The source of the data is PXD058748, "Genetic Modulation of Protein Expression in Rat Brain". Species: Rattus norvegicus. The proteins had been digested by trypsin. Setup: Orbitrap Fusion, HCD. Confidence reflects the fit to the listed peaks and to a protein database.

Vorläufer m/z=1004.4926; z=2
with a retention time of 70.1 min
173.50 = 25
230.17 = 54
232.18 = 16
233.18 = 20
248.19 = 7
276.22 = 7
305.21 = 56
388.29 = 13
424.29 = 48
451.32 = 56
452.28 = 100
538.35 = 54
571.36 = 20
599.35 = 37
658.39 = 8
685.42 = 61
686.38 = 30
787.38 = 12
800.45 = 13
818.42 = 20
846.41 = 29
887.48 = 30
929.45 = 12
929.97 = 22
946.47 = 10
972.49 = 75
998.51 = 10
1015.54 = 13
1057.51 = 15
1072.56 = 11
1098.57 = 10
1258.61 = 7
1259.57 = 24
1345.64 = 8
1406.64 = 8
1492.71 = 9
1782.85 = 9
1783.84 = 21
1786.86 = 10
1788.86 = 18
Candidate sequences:
* [TMTpro]-FFSC[Carbamidomethyl]M[Oxidation]QSDFSK[TMTpro] - 99%
PTMs: a TMTpro tag on the N-terminus, carbamidomethylation on C4, oxidation on M5 and a TMTpro tag on K11
Elemental formula: C77[13C]14H136N16[15N]4O26S2
Monoisotopic mass: 2006.9727 Da
Precursor error: -1.0 ppm
Share of listed intensity explained: 75%
Backbone bonds with an ion: 10 of 10
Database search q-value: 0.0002
Species: Rattus norvegicus
Precursor neutral mass: 2006.971 Da
Residues whose order the peaks leave open: none
Ions assigned: b1+ = 452.28 | p-CH4SO++ = 972.49 | y3+ = 685.42 | y1+ = 451.32 | cleaved tag = 305.21 | y2+ = 538.35 | a1+ = 424.29 | b2+ = 599.35 | y5+ = 887.48 | b3+ = 686.38 | b4+ = 846.41 | b8-CH4SO+ = 1259.57 | a2+ = 571.36 | a4+ = 818.42 | b6-CH4SO+ = 1057.51 | y4+ = 800.45 | y6+ = 1015.54 | b5-CH4SO+ = 929.45 | y6-NH3+ = 998.51 | y7-CH4SO+ = 1098.57 | y10-CH4SO+ = 1492.71 | a3+ = 658.39 | y9-CH4SO+ = 1345.64 | b9-CH4SO+ = 1406.64 | y8-CH4SO+ = 1258.61